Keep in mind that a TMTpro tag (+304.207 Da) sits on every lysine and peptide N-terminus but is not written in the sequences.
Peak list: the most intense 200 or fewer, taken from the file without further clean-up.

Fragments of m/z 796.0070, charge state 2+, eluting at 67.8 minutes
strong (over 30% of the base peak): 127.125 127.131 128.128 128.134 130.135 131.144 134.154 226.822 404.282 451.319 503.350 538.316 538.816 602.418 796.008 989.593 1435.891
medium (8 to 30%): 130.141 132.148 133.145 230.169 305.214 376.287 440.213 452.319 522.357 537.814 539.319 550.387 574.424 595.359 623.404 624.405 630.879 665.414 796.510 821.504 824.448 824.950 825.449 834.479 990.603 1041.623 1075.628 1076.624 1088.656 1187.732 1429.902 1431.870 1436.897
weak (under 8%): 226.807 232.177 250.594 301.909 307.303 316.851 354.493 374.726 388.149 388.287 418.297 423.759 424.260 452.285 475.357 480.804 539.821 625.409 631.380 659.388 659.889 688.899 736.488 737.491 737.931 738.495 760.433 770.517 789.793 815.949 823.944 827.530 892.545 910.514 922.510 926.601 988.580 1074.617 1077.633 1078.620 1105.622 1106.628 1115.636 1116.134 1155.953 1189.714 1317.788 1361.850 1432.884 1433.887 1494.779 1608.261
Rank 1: VVVPAGVDVK, almost certain, 99%
PTMs: only the fixed ones | Calculated monoisotopic mass: 1590.0002 Da | Share of listed intensity explained: 67% | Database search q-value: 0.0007 | Observed mass: 1589.999 Da | Peptide ends: one end was not made by the enzyme | Residues whose order the peaks leave open: none
Labelled peaks:
* 127.13 = tag reporter
* 127.13 = tag reporter
* 128.13 = tag reporter
* 128.13 = tag reporter
* 130.14 = tag reporter
* 130.14 = tag reporter
* 131.14 = tag reporter
* 132.15 = tag reporter
* 133.15 = tag reporter
* 134.15 = tag reporter
* 305.21 = whole tag
* 376.29 = a1+
* 404.28 = b1+
* 440.21 = internal PAGVD
* 451.32 = y1+
* 452.32 = y1+ M+1
* 475.36 = a2+
* 503.35 = b2+
* 550.39 = y2+
* 574.42 = a3+
* 602.42 = b3+
* 665.41 = y3+
* 796.01 = parent++
* 796.51 = parent++ M+1
* 821.50 = y5+
* 827.53 = b6+
* 892.55 = y6+
* 926.60 = b7+
* 989.59 = y7+
* 990.60 = y7+ M+1
* 1041.62 = b8+
* 1088.66 = y8+
* 1187.73 = y9+

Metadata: Enzyme: trypsin. Instrument of acquisition: Orbitrap Fusion Lumos.